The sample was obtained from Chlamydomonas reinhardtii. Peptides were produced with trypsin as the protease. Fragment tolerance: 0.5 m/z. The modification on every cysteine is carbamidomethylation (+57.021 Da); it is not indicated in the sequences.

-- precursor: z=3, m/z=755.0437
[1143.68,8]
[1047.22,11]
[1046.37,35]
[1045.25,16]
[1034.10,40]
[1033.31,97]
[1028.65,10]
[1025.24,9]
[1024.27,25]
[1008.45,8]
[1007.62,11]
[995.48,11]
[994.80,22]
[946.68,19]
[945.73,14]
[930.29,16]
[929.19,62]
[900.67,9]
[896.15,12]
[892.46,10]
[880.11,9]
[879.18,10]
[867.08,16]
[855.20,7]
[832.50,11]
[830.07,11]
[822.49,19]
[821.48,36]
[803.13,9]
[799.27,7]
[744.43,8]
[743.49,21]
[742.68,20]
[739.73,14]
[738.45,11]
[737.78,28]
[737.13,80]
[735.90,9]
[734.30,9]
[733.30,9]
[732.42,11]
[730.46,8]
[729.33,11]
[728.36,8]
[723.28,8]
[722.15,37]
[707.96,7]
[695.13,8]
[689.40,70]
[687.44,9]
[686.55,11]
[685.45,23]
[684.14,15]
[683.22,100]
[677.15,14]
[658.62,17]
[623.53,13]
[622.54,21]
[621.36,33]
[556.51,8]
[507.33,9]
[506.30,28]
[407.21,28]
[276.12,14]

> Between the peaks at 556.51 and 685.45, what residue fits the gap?
The gap comes to 128.94. The residue that fits is glutamate (E), residue mass 129.04.

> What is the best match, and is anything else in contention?
VVPLFETLEDLDAAEDVMTR
Est. probability: 0.99
Also possible: none

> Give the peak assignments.
276.12 [y2]; 407.21 [y3]; 506.30 [y4]; 621.36 [y5]; 821.48 [y7]; 892.46 [y8]; 1007.62 [y9]; 683.22 [y12 2+]; 739.73 [y13 2+]; 1033.31 [y18 2+]; 556.51 [b5]; 685.45 [b6]; 1028.65 [b9]; 1143.68 [b10]; 722.15 [b13 2+]; 929.19 [b17 2+]; 994.80 [b18 2+]; 1045.25 [b19 2+]; 732.42 [y6-H2O]; 507.33 [y4 isotope]; 822.49 [y7 isotope]; 1008.45 [y9 isotope]

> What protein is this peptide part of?
Phosphoenolpyruvate carboxylase 2 (Ppc2, Q6R2V6), residues 837 to 856; number of other genes with the same peptide: 1.

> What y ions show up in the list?
y2, y3, y4, y5, y7, y8, y9, y12, y13 and y18.

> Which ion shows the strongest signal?
The peak at m/z 683.22 is assigned to y12 2+, which represents the last 12 residues (EDLDAAEDVMTR), charge 2+.

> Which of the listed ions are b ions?
b5, b6, b9, b10, b13, b17, b18 and b19.